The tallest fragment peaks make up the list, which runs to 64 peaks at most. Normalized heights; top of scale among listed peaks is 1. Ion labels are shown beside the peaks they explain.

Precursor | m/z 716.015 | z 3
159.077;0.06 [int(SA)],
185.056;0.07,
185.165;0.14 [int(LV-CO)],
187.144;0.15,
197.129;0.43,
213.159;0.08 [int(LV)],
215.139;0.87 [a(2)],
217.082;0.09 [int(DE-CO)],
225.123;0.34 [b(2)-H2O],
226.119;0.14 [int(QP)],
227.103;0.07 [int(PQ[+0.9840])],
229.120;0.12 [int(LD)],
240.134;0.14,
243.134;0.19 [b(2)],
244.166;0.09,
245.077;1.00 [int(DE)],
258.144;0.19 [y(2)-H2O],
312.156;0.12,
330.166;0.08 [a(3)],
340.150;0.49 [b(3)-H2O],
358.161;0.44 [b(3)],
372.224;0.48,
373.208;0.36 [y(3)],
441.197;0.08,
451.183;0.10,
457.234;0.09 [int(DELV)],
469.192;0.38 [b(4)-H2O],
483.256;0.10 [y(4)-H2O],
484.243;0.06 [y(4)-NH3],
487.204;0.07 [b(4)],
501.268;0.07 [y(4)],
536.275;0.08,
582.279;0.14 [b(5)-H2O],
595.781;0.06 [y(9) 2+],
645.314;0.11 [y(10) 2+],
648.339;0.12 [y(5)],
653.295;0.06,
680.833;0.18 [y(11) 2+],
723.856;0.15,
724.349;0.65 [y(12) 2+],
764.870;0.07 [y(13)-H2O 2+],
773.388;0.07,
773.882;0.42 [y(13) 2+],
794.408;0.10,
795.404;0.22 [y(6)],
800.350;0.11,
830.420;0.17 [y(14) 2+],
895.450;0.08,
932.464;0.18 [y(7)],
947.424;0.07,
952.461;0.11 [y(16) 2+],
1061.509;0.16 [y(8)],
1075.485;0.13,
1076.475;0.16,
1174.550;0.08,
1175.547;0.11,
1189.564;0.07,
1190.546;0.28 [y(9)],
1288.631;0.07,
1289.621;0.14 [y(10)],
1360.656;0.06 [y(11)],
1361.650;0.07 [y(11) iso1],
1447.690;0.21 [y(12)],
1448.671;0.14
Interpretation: ELDELVSAVEEHFFQPQ[+0.9840]K
Assignment confidence: 75%
Other candidates: ELDELVSAVEEHFFQ[+0.9840]PQK (prob. 25%)
Measured neutral mass: 2145.023 Da

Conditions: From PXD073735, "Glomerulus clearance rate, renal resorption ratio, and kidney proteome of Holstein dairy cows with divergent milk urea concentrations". The sample under study is from Bos taurus. Sample conditions: strain: German Holstein; material: kidney cortex and medulla; medium: total mixed ration, 15% crude protein. Proteins were proteolysed with trypsin. Acquisition instrument: Q Exactive HF.